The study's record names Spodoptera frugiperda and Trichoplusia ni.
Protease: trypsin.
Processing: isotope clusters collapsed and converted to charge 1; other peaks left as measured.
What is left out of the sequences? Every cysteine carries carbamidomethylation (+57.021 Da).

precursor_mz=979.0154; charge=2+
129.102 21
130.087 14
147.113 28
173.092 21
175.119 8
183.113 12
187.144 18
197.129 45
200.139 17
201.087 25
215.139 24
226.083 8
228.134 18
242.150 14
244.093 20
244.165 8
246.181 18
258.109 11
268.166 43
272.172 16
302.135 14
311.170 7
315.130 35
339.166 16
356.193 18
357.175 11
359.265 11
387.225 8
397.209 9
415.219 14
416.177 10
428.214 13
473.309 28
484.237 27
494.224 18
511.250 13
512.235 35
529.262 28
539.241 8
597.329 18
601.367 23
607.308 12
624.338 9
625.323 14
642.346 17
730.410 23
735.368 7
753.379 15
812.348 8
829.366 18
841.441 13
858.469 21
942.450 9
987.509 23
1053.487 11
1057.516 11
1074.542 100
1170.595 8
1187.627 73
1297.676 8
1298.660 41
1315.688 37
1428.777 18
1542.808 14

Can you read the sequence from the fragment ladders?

The precursor appears at m/z 979.0154 with charge 2+; its neutral mass is 1956.016 Da.

y ions in order from the C-terminus, measured from water plus a proton (19.018):
y1 147.113: +128.095 = K
y2 246.181: +99.068 = V
y3 359.265: +113.084 = L/I
y4 473.309: +114.044 = N
y5 601.367: +128.058 = Q
y6 730.410: +129.043 = E
y7 858.469: +128.059 = Q
y8 987.509: +129.040 = E
y9 1074.542: +87.033 = S
y10 1187.627: +113.085 = L/I
y11 1315.688: +128.061 = Q
y12 1428.777: +113.089 = L/I
y13 1542.808: +114.031 = N
How far from the last y ion to MH+? 414.22 = an open gap

With a proton (1.007) as the starting point, the b ladder from the N-terminus reads:
b2 215.139: +214.132 = a gap consistent with L/I + T
b4 415.219: +200.080 = a gap consistent with A + E
b5 529.262: +114.043 = N
b6 642.346: +113.084 = L/I

Combined: [214.132][200.080]NLQLSEQEQNLVK. These steps give only the mass of each gap. Mass does not tell L from I, so L stands for either.

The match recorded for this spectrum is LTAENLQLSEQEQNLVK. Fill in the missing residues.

Gap 214.132 -> LT (214.132)
Gap 200.080 -> AE (200.080)
Whole peptide: calculated 1956.016 Da, measured 1956.016.

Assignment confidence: firm, 99%
Annotated peaks: y1 147.113; y2 246.181; y3 359.265; y4 473.309; y5 601.367; y6 730.410; y7 858.469; y8 987.509; y9 1074.542; y10 1187.627; y11 1315.688; y12 1428.777; y13 1542.808; b2 215.139; b4 415.219; b5 529.262; b6 642.346; y1-H2O 129.102; y1-NH3 130.087; y7-NH3 841.441; y9-NH3 1057.516; y10-NH3 1170.595; y11-H2O 1297.676; y11-NH3 1298.660; b2-H2O 197.129; b3-H2O 268.166; b4-H2O 397.209; b5-H2O 511.250; b5-NH3 512.235; b6-H2O 624.338; b6-NH3 625.323; b7-NH3 753.379; a2 187.144; a4 387.225; internal-TA 173.092; internal-NL-CO 200.139; internal-AE 201.087; internal-EN-H2O 226.083; internal-NL 228.134; internal-LQ 242.150; internal-EN 244.093; internal-EQ 258.109; internal-TAE 302.135; internal-AEN 315.130; internal-ENL-H2O 339.166; internal-NLQ 356.193; internal-ENL 357.175; internal-TAEN 416.177; internal-AENL 428.214